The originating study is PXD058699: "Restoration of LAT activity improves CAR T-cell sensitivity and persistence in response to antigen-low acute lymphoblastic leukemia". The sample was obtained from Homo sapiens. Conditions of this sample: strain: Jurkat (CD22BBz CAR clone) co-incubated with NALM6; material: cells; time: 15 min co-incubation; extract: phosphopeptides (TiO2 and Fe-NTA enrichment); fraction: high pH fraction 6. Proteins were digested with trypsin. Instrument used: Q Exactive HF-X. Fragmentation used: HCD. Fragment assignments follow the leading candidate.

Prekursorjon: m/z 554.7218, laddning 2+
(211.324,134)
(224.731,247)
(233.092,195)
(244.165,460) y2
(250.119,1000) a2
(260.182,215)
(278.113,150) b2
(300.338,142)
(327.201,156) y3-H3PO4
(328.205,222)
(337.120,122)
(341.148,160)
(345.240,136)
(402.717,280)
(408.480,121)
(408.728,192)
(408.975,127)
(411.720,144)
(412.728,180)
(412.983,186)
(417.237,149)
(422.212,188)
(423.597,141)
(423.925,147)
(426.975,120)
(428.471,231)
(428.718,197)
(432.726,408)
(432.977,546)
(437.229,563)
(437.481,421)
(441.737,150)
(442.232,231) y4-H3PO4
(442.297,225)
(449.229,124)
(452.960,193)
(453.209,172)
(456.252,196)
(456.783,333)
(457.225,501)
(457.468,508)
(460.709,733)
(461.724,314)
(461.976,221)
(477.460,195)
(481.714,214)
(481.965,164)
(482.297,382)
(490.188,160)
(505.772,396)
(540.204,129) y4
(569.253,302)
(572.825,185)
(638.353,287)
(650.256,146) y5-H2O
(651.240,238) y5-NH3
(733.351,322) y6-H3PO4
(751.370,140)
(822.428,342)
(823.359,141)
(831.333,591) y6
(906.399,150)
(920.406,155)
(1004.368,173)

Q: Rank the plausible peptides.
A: NYYQDT[Phospho]PK - 0.99

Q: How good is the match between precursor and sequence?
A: Since the calculated m/z is 554.7210, the error works out to +1.5 ppm.